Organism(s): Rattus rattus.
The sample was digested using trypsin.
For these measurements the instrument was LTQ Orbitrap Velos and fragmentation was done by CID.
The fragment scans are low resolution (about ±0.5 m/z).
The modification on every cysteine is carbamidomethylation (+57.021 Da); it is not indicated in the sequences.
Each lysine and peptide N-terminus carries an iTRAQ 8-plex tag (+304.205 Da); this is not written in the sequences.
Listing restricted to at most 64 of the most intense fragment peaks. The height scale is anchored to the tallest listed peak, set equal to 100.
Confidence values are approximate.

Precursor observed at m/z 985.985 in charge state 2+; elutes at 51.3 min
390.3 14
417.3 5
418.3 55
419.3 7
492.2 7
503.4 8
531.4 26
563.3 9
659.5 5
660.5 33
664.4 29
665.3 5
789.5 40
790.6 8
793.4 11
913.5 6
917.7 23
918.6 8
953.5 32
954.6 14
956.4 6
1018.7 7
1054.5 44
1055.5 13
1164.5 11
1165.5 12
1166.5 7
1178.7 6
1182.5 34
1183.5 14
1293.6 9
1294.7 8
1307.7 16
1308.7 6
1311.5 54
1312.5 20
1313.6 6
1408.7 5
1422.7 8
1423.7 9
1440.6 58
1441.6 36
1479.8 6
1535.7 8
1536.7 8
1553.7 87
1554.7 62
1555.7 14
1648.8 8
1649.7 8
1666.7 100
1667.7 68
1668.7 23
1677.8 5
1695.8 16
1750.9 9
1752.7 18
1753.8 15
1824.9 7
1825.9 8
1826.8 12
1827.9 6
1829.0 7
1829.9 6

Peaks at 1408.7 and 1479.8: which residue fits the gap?
The step is 71.1; alanine (A) has residue mass 71.0 and matches it.

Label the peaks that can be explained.
492.2,y4
563.3,y5
664.4,y6
793.4,y7
953.5,y8
1054.5,y9
1182.5,y10
1311.5,y11
1440.6,y12
1553.7,y13
418.3,b1
531.4,b2
660.5,b3
789.5,b4
917.7,b5
1018.7,b6
1178.7,b7
1307.7,b8
1408.7,b9
1479.8,b10
1695.8,b12
1164.5,y10-H2O
1165.5,y10-NH3
1293.6,y11-H2O
1422.7,y12-H2O
1423.7,y12-NH3
1535.7,y13-H2O
1536.7,y13-NH3
1677.8,b12-H2O
390.3,a1
503.4,a2
419.3,b1 isotope
665.3,y6 isotope
790.6,b4 isotope
918.6,b5 isotope
954.6,y8 isotope
1055.5,y9 isotope
1166.5,y10-NH3 isotope
1183.5,y10 isotope
1294.7,y11-H2O isotope
1308.7,b8 isotope
1312.5,y11 isotope
1441.6,y12 isotope
1554.7,y13 isotope

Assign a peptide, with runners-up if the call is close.
1. LLEEQTCETASETR - confident, 99%

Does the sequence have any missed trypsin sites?
No missed cleavages.